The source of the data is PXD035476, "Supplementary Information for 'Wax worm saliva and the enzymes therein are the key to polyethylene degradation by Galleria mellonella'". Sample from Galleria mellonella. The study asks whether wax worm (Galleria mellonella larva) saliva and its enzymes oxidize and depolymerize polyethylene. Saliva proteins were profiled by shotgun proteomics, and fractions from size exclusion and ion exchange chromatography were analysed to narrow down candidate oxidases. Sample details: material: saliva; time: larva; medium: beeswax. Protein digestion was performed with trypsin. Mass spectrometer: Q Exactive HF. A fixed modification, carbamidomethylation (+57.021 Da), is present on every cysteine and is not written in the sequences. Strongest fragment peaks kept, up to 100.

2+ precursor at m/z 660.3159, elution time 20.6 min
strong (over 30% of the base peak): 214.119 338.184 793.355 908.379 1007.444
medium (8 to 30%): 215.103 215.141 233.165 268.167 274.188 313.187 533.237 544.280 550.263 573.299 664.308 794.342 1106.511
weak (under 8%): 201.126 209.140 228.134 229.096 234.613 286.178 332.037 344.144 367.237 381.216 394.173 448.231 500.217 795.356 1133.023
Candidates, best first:
#1 VNVVDENPDYR | 99%
Molecular formula: C56H86N16O21
Calculated mass: 1318.6153 Da
Precursor mass error: +1.4 ppm
Bonds covered: 7 of 10
Peak identities: y2 at 338.184, y4 at 550.263, y5 at 664.308, y6 at 793.355, y7 at 908.379, y8 at 1007.444, y9 at 1106.511, b2 at 214.119, b3 at 313.187, y4-17 at 533.237, int. VD at 215.103, int. VDE at 344.144